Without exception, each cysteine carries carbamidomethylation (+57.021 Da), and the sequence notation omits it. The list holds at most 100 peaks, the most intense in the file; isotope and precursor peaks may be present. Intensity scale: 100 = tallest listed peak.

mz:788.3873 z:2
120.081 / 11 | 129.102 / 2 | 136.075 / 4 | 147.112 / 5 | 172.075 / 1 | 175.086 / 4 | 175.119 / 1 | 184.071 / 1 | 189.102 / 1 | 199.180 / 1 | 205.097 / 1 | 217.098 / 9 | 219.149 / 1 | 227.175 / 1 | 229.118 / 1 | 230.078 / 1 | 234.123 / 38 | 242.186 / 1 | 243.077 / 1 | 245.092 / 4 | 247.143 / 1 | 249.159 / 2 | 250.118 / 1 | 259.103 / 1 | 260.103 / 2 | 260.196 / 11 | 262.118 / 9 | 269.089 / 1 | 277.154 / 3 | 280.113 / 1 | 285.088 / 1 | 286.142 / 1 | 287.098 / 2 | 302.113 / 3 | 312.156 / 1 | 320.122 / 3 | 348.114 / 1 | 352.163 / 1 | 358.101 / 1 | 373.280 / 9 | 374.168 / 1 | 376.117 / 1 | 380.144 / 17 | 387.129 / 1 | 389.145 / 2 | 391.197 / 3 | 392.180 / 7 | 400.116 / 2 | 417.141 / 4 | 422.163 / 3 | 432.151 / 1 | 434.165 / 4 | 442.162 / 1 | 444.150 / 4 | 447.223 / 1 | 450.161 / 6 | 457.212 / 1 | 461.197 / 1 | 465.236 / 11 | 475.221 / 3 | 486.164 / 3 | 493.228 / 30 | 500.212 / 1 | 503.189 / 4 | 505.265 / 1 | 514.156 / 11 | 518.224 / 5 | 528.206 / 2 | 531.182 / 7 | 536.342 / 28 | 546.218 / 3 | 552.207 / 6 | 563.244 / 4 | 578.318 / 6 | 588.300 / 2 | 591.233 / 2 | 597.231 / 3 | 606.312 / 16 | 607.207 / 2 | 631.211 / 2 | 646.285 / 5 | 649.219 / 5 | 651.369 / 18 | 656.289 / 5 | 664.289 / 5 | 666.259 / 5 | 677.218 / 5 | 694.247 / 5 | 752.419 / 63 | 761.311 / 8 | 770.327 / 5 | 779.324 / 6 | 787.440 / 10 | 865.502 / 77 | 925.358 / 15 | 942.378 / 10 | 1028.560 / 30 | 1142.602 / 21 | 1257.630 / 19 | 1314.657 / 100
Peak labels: 147.112 y1 +K, 260.196 y2 +I, 373.280 y3 +I, 536.342 y4 +Y, 651.369 y5 +D, 752.419 y6 +T, 865.502 y7 +L, 1028.560 y8 +Y, 1142.602 y9 +N, 1257.630 y10 +D, 1314.657 y11 +G, 262.118 b2 +NF, 434.165 b4 +GD, 129.102 y1-H2O, 242.186 y2-H2O, 245.092 b2-NH3, 302.113 b3-NH3, 417.141 b4-NH3, 531.182 b5-NH3, 694.247 b6-NH3, 234.123 a2, 199.180 II-CO internal, 205.097 FG internal, 227.175 II internal, 230.078 DN internal, 249.159 YL-CO internal, 277.154 YL internal, 287.098 GDN internal, 320.122 FGD internal, 380.144 TDY internal, 391.197 NYL internal, 392.180 DYI internal, 450.161 GDNY internal, 493.228 YLTD internal, 505.265 DYII internal, 120.081 immonium F, 136.075 immonium Y
Match: NFGDNYLTDYIIK
Confidence in the match: almost certain
Molecular formula: C73H106N16O23
Calculated mass: 1574.7617 Da
From protein: NADH:ubiquinone oxidoreductase 30kDa subunit domain-containing protein (PPAR00522_LOCUS17998, A0A7S0VFV2)
Neutral mass: 1574.760 Da
Order taken from the database: N1-F2

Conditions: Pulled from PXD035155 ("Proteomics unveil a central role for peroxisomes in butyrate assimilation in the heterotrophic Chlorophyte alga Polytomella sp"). The sample was taken from Polytomella sp. SAG 198.80. Sample conditions: strain: SAG 198.80; material: cells; medium: HBP medium with butyrate (1 gC/L); time: exponential growth phase. The proteins had been digested by trypsin. Spectra were acquired on Q Exactive HF.